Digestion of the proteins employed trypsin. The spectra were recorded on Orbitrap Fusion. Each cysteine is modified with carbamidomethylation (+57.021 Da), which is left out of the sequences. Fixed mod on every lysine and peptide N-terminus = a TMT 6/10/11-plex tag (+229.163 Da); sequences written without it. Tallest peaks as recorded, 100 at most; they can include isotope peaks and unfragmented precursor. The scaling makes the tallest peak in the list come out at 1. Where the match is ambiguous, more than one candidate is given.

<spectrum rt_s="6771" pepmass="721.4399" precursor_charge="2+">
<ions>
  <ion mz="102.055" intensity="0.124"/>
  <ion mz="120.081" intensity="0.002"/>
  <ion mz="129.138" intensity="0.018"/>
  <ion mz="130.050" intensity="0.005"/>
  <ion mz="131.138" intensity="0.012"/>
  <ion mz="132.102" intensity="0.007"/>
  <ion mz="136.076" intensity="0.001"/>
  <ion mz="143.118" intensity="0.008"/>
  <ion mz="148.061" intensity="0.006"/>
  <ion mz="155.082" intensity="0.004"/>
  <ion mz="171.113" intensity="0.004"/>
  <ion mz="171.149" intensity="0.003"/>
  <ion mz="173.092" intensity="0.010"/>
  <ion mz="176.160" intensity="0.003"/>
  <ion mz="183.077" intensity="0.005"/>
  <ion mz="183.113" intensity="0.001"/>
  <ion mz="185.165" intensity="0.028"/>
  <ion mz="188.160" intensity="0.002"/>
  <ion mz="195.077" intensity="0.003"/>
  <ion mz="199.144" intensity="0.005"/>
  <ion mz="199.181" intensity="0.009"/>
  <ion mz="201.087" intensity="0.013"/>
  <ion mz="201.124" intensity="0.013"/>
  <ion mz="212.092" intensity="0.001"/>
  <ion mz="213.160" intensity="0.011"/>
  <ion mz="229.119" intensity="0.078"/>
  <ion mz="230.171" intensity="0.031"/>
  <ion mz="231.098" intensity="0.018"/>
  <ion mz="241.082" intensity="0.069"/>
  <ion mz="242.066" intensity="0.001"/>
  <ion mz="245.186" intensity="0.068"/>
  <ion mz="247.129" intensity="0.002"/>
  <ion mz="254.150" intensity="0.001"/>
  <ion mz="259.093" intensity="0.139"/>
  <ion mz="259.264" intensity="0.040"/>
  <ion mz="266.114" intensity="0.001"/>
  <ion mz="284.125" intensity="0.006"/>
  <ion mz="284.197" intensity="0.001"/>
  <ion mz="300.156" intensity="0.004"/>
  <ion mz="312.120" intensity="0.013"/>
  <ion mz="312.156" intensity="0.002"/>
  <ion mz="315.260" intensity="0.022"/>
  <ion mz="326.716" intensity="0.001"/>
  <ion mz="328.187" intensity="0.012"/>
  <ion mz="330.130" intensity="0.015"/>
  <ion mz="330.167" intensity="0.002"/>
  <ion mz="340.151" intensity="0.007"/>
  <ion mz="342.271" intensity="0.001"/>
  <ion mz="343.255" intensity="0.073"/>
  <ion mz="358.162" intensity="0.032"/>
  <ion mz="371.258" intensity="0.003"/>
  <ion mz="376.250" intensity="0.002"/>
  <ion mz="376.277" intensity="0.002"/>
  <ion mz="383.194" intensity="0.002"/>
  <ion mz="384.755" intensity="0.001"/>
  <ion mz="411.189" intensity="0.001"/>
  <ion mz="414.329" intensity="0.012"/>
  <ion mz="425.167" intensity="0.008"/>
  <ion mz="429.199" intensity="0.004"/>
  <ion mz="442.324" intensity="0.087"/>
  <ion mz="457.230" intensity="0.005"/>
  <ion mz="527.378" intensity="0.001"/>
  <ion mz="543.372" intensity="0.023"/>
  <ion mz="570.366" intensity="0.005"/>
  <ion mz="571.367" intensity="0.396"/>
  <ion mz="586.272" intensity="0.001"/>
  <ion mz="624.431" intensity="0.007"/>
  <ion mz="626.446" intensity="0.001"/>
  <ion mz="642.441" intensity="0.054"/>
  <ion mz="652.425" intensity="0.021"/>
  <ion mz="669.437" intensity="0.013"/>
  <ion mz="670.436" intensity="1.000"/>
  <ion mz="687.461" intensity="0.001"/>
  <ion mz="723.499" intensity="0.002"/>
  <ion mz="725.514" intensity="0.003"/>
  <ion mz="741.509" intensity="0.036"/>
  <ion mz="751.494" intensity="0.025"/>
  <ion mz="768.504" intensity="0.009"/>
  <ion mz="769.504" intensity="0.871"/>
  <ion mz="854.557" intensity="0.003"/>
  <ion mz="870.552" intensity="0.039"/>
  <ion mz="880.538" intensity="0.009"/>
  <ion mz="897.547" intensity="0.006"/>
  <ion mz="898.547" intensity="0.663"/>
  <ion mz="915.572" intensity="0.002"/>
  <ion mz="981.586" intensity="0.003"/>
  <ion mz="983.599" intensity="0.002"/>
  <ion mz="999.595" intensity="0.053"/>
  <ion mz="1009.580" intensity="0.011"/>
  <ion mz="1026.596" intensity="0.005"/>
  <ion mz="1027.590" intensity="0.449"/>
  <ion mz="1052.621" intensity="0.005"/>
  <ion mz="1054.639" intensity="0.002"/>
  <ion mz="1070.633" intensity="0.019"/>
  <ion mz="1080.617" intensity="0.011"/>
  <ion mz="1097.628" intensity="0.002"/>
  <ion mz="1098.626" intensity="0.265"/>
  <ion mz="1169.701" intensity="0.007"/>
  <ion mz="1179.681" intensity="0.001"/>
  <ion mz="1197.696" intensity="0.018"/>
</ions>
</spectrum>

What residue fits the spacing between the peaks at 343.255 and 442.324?
Observed 99.069, residue mass 99.068, matched to valine (V).

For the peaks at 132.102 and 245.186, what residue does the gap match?
The residue mass of leucine or isoleucine (L/I) is 113.084, which matches the gap of 113.084.

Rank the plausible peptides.
LVEVVEEAVII (0.99)

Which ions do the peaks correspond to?
- 102.055: Imm-E
- 129.138: reporter ion
- 131.138: reporter ion
- 132.102: y1
- 143.118: internal AV-CO
- 171.113: internal AV
- 171.149: internal VV-CO
- 173.092: internal EA-CO
- 183.077: internal EA-H2O
- 185.165: internal VI-CO
- 199.144: internal VV
- 201.087: internal EA
- 201.124: internal VE-CO
- 213.160: internal VI
- 229.119: internal VE
- 230.171: tag ion
- 231.098: internal EE-CO
- 241.082: internal EE-H2O
- 245.186: y2
- 259.093: internal EE
- 284.197: internal AVI
- 300.156: internal EAV
- 312.120: internal EEA-H2O
- 315.260: a1
- 328.187: internal VEV
- 330.130: internal EEA
- 340.151: internal VEE-H2O
- 343.255: b1
- 358.162: internal VEE
- 414.329: a2
- 429.199: internal VEEA
- 442.324: b2
- 457.230: internal EVVE
- 543.372: a3
- 571.367: b3
- 642.441: a4
- 652.425: b4-H2O
- 670.436: b4
- 741.509: a5
- 751.494: b5-H2O
- 769.504: b5
- 870.552: a6
- 880.538: b6-H2O
- 898.547: b6
- 999.595: a7
- 1009.580: b7-H2O
- 1027.590: b7
- 1070.633: a8
- 1080.617: b8-H2O
- 1098.626: b8
- 1169.701: a9
- 1179.681: b9-H2O
- 1197.696: b9